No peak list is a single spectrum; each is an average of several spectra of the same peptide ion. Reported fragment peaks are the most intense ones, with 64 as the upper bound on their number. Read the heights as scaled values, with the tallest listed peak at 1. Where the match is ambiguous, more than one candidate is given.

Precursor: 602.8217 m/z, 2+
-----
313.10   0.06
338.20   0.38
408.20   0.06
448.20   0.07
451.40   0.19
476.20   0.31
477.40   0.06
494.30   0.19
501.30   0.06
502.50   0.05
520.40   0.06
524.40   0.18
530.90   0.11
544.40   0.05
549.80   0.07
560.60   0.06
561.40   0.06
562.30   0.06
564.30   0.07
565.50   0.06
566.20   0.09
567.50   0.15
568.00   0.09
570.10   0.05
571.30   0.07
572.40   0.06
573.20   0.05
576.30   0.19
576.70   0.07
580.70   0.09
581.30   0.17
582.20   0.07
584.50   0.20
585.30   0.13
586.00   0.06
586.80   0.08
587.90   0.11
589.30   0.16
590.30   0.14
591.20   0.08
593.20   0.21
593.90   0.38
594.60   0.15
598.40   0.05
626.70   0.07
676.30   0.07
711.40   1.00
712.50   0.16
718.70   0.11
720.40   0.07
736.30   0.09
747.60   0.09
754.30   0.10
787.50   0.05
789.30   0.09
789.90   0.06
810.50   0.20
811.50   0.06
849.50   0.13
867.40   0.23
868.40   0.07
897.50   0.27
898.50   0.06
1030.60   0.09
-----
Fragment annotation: 711.40 (y5); 338.20 (y2); 593.90 (prec-H2O++); 476.20 (b5-H2O); 897.50 (y7); 867.40 (b8); 810.50 (y6); 451.40 (y3); 494.30 (b5); 581.30 (y4-NH3); 589.30 (b6-H2O); 712.50 (y5 isotope); 849.50 (b8-H2O); 530.90 (y8++); 754.30 (b7); 1030.60 (b9); 736.30 (b7-H2O); 582.20 (y4-NH3 isotope); 868.40 (b8 isotope); 898.50 (y7 isotope); 811.50 (y6 isotope); 477.40 (b5-H2O isotope); 598.40 (y4)
Proposed peptide: SGYSVIFLYR 99%
Elemental formula: C58H85N13O15
Theoretical neutral mass: 1203.6288 Da
Share of listed intensity explained: 55%
Bond coverage: 8 of 9
Source protein: Uncharacterized protein C4B3.18 (SPCC4B3.18, Q9USK7)
Order not fixed by the main ion series: S1-G2

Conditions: organism=Schizosaccharomyces pombe. Spectra were acquired by CID fragmentation. Fragment tolerance: 0.5 m/z.